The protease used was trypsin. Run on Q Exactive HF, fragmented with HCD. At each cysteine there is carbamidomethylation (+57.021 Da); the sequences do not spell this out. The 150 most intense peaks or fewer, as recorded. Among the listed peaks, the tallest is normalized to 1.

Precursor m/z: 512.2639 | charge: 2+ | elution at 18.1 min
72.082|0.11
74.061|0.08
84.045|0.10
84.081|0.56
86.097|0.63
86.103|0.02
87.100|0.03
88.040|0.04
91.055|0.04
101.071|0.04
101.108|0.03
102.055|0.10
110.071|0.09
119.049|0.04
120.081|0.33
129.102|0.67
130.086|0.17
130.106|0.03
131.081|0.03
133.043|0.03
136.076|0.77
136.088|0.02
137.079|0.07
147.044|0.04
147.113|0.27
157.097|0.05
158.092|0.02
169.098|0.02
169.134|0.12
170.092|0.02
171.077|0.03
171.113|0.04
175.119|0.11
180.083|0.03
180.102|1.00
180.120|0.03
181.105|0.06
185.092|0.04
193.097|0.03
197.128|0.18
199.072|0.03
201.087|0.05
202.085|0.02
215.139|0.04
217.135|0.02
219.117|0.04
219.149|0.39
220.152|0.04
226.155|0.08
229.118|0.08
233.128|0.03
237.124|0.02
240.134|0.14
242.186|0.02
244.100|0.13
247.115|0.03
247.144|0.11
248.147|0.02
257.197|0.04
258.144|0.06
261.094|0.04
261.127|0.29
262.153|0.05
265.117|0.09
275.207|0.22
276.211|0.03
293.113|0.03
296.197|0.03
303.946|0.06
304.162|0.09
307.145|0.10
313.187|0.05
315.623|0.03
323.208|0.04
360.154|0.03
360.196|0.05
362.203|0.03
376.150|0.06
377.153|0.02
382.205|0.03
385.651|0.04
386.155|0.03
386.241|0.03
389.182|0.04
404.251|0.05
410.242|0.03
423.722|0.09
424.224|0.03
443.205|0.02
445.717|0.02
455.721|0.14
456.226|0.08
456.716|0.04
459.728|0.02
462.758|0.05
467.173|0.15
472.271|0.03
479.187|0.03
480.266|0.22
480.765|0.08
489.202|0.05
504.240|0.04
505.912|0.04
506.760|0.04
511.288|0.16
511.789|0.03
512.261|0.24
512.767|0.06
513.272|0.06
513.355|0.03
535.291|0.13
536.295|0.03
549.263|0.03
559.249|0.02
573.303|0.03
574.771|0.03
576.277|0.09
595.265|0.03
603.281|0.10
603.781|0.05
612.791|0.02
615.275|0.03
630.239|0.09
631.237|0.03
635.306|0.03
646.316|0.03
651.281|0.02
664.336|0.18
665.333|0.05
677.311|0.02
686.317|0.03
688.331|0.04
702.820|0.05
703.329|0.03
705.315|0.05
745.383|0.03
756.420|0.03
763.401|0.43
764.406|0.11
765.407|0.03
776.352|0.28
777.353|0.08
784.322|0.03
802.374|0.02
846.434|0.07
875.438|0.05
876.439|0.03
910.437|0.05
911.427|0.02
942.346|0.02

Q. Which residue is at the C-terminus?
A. Lysine (K)

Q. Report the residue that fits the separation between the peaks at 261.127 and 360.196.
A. A difference of 99.069 is observed; it matches valine (V), residue mass 99.068.

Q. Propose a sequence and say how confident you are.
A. LM[Oxidation]VEMEKK
Est. probability: 99%
Alternatives: none found

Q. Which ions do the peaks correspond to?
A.
y1 +K	147.113
y2 +K	275.207
y3 +E	404.251
y4 +M	535.291
y5 +E	664.336
y6 +V	763.401
y6^2	382.205
y7 +M[Oxidation]	910.437
y7^2	455.721
b2 +LM[Oxidation]	261.127
b3 +V	360.196
y1-18	129.102
y1-17	130.086
y2-18	257.197
y3-18	386.241
y5-18	646.316
y7-64	846.434
y7-64^2	423.722
b2-64	197.128
b3-64	296.197
a2	233.128
p-64^2	480.266
p^2	512.261
int(MEK)	389.182
int(VEME)	489.202
immonium V	72.082
immonium E-18	84.045
immonium K-17	84.081
immonium L/I	86.097
immonium K	101.108
immonium E	102.055
immonium L/I+i	87.100
y1-18+i	130.106
y2+i	276.211
y7-64^2+i	424.224
y7^2+i	456.226
p-64^2+i	480.765
p^2+i	512.767
p^2+2i	513.272
y4+i	536.295
y6+i	764.406
y6+2i	765.407
Another precursor seems to contribute: KPSPYDGGTYCCK, charge 3, m/z 511.56; its peaks: b2 226.155, y2 307.145, b3 313.187, b4 410.242, y3 467.173, b5 573.303, y4 630.239, b6 688.331, b8 802.374